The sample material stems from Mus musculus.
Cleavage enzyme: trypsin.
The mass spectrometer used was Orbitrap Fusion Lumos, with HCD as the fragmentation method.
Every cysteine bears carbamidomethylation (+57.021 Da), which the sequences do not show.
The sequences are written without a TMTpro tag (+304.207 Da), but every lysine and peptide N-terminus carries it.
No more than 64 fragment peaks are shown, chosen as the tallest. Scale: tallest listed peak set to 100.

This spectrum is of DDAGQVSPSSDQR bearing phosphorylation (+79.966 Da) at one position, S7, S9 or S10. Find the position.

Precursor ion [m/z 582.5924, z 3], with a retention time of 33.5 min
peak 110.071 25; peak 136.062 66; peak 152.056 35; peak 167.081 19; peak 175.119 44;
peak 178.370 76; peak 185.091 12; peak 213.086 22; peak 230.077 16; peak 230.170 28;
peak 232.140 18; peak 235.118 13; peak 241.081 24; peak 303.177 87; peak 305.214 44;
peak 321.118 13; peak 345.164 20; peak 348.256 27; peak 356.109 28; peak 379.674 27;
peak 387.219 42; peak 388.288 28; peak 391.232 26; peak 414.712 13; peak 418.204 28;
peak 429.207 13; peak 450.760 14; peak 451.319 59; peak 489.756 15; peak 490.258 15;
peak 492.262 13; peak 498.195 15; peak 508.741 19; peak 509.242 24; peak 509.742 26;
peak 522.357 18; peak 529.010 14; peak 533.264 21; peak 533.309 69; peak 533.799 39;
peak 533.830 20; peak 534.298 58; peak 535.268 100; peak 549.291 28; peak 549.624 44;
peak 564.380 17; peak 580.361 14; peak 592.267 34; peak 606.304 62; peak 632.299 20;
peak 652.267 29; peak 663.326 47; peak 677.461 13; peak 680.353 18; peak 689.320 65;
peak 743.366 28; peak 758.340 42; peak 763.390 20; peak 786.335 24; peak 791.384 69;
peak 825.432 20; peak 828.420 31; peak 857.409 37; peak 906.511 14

The ions y(6)++ at 345.164, y(5) at 592.267 and y(6) at 689.320 fit S7 and not S9. y(6)++ at 345.164, y(5) at 592.267 and y(6) at 689.320 can be explained by S7 but not by S10. Localized to S7: DDAGQVS(+79.97)PSSDQR.

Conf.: 99%
Identified fragments: 175.119 -> y(1), 303.177 -> y(2), 305.214 -> cleaved tag, 345.164 -> y(6)++, 379.674 -> y(7)-H3PO4++, 418.204 -> y(3), 429.207 -> y(8)-H3PO4++, 535.268 -> b(2), 592.267 -> y(5), 606.304 -> b(3), 663.326 -> b(4), 689.320 -> y(6), 758.340 -> y(7)-H3PO4, 763.390 -> a(5), 791.384 -> b(5), 857.409 -> y(8)-H3PO4